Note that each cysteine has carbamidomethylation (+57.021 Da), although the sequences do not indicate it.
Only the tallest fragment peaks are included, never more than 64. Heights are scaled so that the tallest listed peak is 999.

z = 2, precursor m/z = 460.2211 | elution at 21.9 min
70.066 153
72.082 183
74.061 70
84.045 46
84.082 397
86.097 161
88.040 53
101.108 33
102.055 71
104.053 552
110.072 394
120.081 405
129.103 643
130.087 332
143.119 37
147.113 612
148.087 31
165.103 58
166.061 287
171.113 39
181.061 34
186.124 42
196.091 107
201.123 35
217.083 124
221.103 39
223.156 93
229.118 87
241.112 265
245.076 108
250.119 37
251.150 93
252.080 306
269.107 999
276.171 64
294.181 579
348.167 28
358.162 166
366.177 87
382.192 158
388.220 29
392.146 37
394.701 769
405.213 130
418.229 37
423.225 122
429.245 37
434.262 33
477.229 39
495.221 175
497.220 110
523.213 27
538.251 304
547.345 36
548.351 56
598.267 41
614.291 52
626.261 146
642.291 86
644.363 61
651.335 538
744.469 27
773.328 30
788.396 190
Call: MHIDEFK (0.99)
Modifications: none | Explained intensity: 82% | Protein: DUF469 family protein (GPY51_13920, A0A6L9JTM4) | Position in protein: 13-19 | Organism: Photorhabdus laumondii
Fragment annotation:
70.066 153 ?
72.082 183 ?
74.061 70 ?
84.045 46 imm. E-H2O
84.082 397 imm. K-NH3
86.097 161 imm. L/I
88.040 53 imm. D
101.108 33 imm. K
102.055 71 imm. E
104.053 552 imm. M
110.072 394 imm. H
120.081 405 imm. F
129.103 643 y1-H2O
130.087 332 y1-NH3
143.119 37 ?
147.113 612 y1
148.087 31 ?
165.103 58 ?
166.061 287 ?
171.113 39 ?
181.061 34 ?
186.124 42 ?
196.091 107 ?
201.123 35 internal-ID-CO
217.083 124 internal-DE-CO
221.103 39 ?
223.156 93 internal-HI-CO
229.118 87 internal-ID
241.112 265 a2
245.076 108 internal-DE
250.119 37 ?
251.150 93 internal-HI
252.080 306 ?
269.107 999 b2
276.171 64 y2-H2O
294.181 579 y2
348.167 28 ?
358.162 166 internal-IDE
366.177 87 internal-HID
382.192 158 b3
388.220 29 ?
392.146 37 internal-DEF
394.701 769 y6²⁺
405.213 130 y3-H2O
418.229 37 ?
423.225 122 y3
429.245 37 ?
434.262 33 ?
477.229 39 ?
495.221 175 internal-HIDE
497.220 110 b4
523.213 27 ?
538.251 304 y4
547.345 36 ?
548.351 56 ?
598.267 41 a5
614.291 52 ?
626.261 146 b5
642.291 86 ?
644.363 61 ?
651.335 538 y5
744.469 27 ?
773.328 30 b6
788.396 190 y6

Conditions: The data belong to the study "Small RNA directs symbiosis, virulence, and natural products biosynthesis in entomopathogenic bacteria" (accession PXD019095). Source organism: Photorhabdus laumondii. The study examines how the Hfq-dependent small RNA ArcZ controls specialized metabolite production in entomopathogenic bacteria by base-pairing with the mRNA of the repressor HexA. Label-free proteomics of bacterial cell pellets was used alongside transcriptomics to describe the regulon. The digesting enzyme was trypsin. The measurements were made on Q Exactive.